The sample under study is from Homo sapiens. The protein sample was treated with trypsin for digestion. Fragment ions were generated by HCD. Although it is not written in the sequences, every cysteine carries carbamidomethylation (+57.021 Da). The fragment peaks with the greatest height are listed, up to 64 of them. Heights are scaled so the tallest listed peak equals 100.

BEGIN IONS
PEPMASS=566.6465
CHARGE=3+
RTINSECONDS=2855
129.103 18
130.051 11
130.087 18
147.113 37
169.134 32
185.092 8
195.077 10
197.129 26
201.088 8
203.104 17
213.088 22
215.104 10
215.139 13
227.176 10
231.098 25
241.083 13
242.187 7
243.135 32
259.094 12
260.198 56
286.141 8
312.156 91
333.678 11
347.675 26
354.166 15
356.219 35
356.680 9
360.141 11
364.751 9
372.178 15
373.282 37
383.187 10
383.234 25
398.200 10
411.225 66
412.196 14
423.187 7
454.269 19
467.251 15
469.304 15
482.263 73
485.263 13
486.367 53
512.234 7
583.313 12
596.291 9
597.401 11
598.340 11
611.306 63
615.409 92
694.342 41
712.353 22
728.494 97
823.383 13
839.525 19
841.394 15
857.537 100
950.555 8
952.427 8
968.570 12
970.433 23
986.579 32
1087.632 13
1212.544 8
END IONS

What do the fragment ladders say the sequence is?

The precursor's neutral mass is 1696.918 Da, given m/z 566.6465 and charge 3+.

Beginning at water plus a proton (19.018), read the y ions from the C-terminus:
y1 147.113: +128.095 = K
y2 260.198: +113.085 = L/I
y3 373.282: +113.084 = L/I
y4 486.367: +113.085 = L/I
y5 615.409: +129.042 = E
y6 728.494: +113.085 = L/I
y7 857.537: +129.043 = E
y8 986.579: +129.042 = E
y9 1087.632: +101.053 = T
Whole peptide (MH+) minus the last y ion: 610.29 = an unread stretch

b series from the N-terminal end, starting value H+ (1.007):
b2 197.129: +196.122 = a gap (could be P + V, in either order)
b3 312.156: +115.027 = D
b4 411.225: +99.069 = V
b5 482.263: +71.038 = A
b6 611.306: +129.043 = E
b7 712.353: +101.047 = T
b8 841.394: +129.041 = E
b9 970.433: +129.039 = E

These steps get as far as [gap 196.122]DVAETEELELLLK, leaving the gaps open. L = Leu or Ile.

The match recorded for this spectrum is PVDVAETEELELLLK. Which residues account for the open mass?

196.122 = PV (calculated 196.121)
Whole peptide: calculated 1696.913 Da, measured 1696.918.

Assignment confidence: 99%
Fragment annotation: {"129.103": "y1-H2O", "130.087": "y1-NH3", "147.113": "y1", "169.134": "a2", "197.129": "b2", "201.088": "int AE", "203.104": "int ET-CO", "213.088": "int ET-H2O", "215.104": "int VD", "215.139": "int EL-CO", "227.176": "int LL", "231.098": "int ET", "241.083": "int EE-H2O", "242.187": "y2-H2O", "243.135": "int EL", "259.094": "int EE", "260.198": "y2", "286.141": "int DVA", "312.156": "b3", "354.166": "int EEL-H2O", "356.219": "int LEL", "360.141": "int ETE", "364.751": "y6 2+", "372.178": "int EEL", "373.282": "y3", "411.225": "b4", "454.269": "a5", "469.304": "int LELL", "482.263": "b5", "485.263": "int ELEL", "486.367": "y4", "583.313": "a6", "597.401": "y5-H2O", "611.306": "b6", "615.409": "y5", "694.342": "b7-H2O", "712.353": "b7", "728.494": "y6", "823.383": "b8-H2O", "839.525": "y7-H2O", "841.394": "b8", "857.537": "y7", "952.427": "b9-H2O", "968.570": "y8-H2O", "970.433": "b9", "986.579": "y8", "1087.632": "y9"}